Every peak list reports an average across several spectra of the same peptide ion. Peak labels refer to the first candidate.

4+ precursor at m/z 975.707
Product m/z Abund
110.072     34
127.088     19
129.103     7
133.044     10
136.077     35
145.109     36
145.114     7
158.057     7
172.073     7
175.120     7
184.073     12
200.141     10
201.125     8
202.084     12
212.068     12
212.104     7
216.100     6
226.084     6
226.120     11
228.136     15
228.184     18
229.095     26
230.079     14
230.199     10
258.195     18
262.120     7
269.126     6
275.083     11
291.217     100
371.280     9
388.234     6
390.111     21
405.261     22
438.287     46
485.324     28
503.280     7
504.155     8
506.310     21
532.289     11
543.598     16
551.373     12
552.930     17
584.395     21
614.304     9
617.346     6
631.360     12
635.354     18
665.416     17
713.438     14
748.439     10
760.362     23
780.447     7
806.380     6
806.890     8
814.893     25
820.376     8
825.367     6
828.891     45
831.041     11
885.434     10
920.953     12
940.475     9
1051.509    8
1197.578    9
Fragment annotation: y1 291.217, y2 438.287, y3 551.373, y4 665.416, y5 780.447, y6 940.475, y8 1197.578, b1 258.195, b13^2 760.362, b14^2 828.891, b14^3 552.930, b15^2 885.434, b16^2 920.953, b16^3 614.304, b18^2 1051.509, b21^3 831.041, b14-NH3^2 820.376, a1 230.199, NG internal 172.073, SN-H2O internal 184.073, NL-CO internal 200.141, SN internal 202.084, NL internal 228.136, NN internal 229.095, ND internal 230.079, FN internal 262.120, NC(+57.02) internal 275.083, C(+57.02)ND internal 390.111, NC(+57.02)ND internal 504.155, immonium H 110.072, immonium C(cam) 133.044, whole tag 145.109
Peptide: (+144.10)-LSNGNNENDRGFGHIAFNC(+57.02)NDVIEQC(+57.02)DNLFK(+144.10) (confidence 90%)
Modifications: an iTRAQ 4-plex tag on the N-terminus, carbamidomethylation on C19, carbamidomethylation on C26 and an iTRAQ 4-plex tag on K31 | Molecular formula: C159[13C]6H251N49[15N]2O55S2 | Theoretical neutral mass: 3898.7995 Da | Share of listed intensity explained: 60%

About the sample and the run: The specimen is from Plasmodium falciparum. For these spectra the fragmentation method was HCD.